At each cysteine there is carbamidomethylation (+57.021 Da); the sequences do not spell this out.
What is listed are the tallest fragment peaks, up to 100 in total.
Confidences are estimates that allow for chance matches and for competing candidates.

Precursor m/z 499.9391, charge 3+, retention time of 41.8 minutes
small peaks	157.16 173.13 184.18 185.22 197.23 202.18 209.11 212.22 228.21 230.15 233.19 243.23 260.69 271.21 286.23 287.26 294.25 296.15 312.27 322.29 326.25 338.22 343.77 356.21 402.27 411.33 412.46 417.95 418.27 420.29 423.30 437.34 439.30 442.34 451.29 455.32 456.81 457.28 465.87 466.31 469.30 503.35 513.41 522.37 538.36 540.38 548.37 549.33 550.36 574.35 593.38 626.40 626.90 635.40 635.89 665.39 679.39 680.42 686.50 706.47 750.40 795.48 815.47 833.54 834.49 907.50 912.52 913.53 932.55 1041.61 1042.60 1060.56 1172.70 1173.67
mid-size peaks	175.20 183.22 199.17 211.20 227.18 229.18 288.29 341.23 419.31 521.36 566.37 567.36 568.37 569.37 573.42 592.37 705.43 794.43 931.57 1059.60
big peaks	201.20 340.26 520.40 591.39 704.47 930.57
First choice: VEPLEPEIATMLR (almost certain)
PTMs: none | Molecular formula: C66H112N16O21S | Monoisotopic mass: 1496.7909 Da | Precursor mass error: +3.1 ppm | Share of listed intensity explained: 63% | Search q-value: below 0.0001 | Source protein: Elongation factor 2 (fusA, A9A4F5) | Position in protein: 490-502 | Observed mass: 1496.795 Da | Order not shown by the fragments: V1-E2
Fragment assignments:
y1-18	157.16
y1	175.20
a2	201.20
b2-18	211.20
b2	229.18
y2-17	271.21
y2	288.29
b3	326.25
y3-17	402.27
y3	419.31
y3 isotope	420.29
b4	439.30
y8-18(2+)	456.81
y8(2+)	465.87
y4-17	503.35
y4	520.40
y4 isotope	521.36
b5-18	550.36
b5	568.37
b5 isotope	569.37
y5-18	573.42
y5	591.39
y5 isotope	592.37
y11(2+)	635.40
b6	665.39
y6	704.47
y6 isotope	705.43
b7	794.43
b7 isotope	795.48
y7	833.54
y7 isotope	834.49
b8	907.50
y8-18	912.52
y8	930.57
y8 isotope	931.57
y9	1059.60
y9 isotope	1060.56
y10	1172.70
y10 isotope	1173.67

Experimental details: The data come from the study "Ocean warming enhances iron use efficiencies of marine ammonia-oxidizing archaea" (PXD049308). Sample species: Nitrosopumilus maritimus SCM1. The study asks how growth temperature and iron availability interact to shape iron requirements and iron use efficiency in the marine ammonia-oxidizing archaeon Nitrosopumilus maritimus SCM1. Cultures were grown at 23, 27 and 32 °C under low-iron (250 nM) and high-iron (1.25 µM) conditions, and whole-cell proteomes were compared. Protease used: trypsin. Instrument: Orbitrap Fusion. Fragment masses are of low resolution, good to about 0.5 m/z.